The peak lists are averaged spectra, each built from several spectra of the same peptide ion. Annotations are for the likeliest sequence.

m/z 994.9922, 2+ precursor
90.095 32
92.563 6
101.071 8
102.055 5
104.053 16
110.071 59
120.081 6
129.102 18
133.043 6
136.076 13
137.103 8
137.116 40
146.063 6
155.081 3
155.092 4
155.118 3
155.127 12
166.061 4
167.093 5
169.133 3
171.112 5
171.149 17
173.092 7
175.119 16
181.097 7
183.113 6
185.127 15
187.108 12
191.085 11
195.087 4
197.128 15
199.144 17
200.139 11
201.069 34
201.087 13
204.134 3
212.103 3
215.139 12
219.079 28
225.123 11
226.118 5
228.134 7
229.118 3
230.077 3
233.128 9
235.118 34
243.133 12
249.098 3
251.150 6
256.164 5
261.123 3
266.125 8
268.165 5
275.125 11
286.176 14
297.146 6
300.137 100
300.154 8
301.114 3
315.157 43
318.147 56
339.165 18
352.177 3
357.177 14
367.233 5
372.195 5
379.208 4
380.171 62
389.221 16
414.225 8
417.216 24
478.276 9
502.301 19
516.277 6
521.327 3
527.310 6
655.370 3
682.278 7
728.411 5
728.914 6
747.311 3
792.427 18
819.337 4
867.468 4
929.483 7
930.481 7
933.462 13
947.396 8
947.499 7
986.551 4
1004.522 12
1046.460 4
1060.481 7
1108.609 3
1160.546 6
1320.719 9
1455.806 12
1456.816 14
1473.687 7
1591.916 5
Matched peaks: {"y1 +K(+8)": 155.127, "y2 +C(cam)": 315.157, "y3 +V": 414.225, "y4 +L": 527.310, "y5 +Q": 655.370, "y6 +H": 792.427, "y7 +H": 929.483, "y12": 1473.687, "b2 +MS": 219.079, "b3 +V": 318.147, "b4 +V": 417.216, "b5 +V": 516.277, "y1-18": 137.116, "y2-18": 297.146, "b2-18": 201.069, "b3-18": 300.137, "a2": 191.085, "a4": 389.221, "internal SVV-18": 268.165, "internal SVV": 286.176, "internal VAE": 300.154, "internal HQL": 379.208, "internal HQLV": 478.276, "imm(Q)": 101.071, "imm(E)": 102.055, "imm(M)": 104.053, "imm(H)": 110.071, "imm(C(cam))": 133.043, "y7 iso1": 930.481}
Interpretation: MSVVVAENTEHHQLVC(cam)K(+8)
Estimated confidence: 99%
Modifications: carbamidomethylation on C16 and a heavy SILAC label on K17; Elemental formula: C77[13C]6H137N23[15N]2O27S2; Monoisotopic mass: 1987.9699 Da; Share of listed intensity explained: 46%; From protein: Magnesium-transporting ATPase, P-type 1 (mgtA, P0ABB8); Residues the ladder does not order: M1-S2, A6-E10

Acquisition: Sample organism: Escherichia coli. For these spectra the fragmentation method was HCD.